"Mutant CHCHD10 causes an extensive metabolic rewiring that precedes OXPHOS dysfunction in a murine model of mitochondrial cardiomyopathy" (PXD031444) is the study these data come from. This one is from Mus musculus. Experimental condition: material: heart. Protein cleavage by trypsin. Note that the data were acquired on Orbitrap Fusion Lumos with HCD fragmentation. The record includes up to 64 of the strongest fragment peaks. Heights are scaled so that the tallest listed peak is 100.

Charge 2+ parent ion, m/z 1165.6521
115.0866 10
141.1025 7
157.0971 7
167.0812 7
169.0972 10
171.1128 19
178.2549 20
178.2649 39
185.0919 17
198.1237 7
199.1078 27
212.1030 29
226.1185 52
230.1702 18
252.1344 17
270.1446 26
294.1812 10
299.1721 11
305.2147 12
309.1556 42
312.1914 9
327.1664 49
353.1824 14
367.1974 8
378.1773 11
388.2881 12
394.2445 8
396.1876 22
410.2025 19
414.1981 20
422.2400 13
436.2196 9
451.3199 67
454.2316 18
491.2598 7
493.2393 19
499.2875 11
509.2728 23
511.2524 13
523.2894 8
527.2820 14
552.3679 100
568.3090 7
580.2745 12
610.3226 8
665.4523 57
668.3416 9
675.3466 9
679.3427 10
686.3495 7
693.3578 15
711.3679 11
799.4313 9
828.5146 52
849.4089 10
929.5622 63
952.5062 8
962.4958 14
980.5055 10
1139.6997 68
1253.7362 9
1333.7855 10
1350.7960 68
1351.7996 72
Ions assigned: y1 +K[TMTpro] (451.3199); y2 +T (552.3679); y3 +L (665.4523); y4 +Y (828.5146); y5 +T (929.5622); y7 +PI (1139.6997); y8 +N (1253.7362); y9 +P (1350.7960); b2 +TP (199.1078); b3 +A (270.1446); b4 +P (367.1974); b5 +S (454.2316); b7 +PQ (679.3427); b10 +TSL (980.5055); b3-H2O (252.1344); b5-H2O (436.2196); b9-H2O (849.4089); b10-H2O (962.4958); a2 (171.1128); a10 (952.5062); internal PA-CO (141.1025); internal PS-CO (157.0971); internal PS-H2O (167.0812); internal PA (169.0972); internal PS (185.0919); internal PQ-CO (198.1237); internal PN (212.1030); internal PQ (226.1185); internal PIT-H2O (294.1812); internal PNP (309.1556); internal PIT (312.1914); internal PQT (327.1664); internal PAPS (353.1824); internal PSPQ (410.2025); internal SPQT (414.1981); internal LPNP (422.2400); internal PSPQT (511.2524); internal PNPIT (523.2894); internal PQTSL (527.2820); internal PNPITY (686.3495); whole tag (305.2147); y9 13C (1351.7996)
Plausible peptides: {"TPAPSPQTSLPNPITYLTK[TMTpro]": "very strong, 99%"}
Modified residues: a TMTpro tag on K19
Elemental formula: C100[13C]7H173N23[15N]2O32
Monoisotopic mass: 2329.2854 Da
Mass error: +1.8 ppm
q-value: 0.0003
Source protein: NADH dehydrogenase [ubiquinone] 1 beta subcomplex subunit 10 (Ndufb10, Q9DCS9)
Position in protein: 17-35
Neutral mass: 2329.290 Da
Residues whose order the peaks leave open: T1-P2, P6-Q7, T8-L10, P13-I14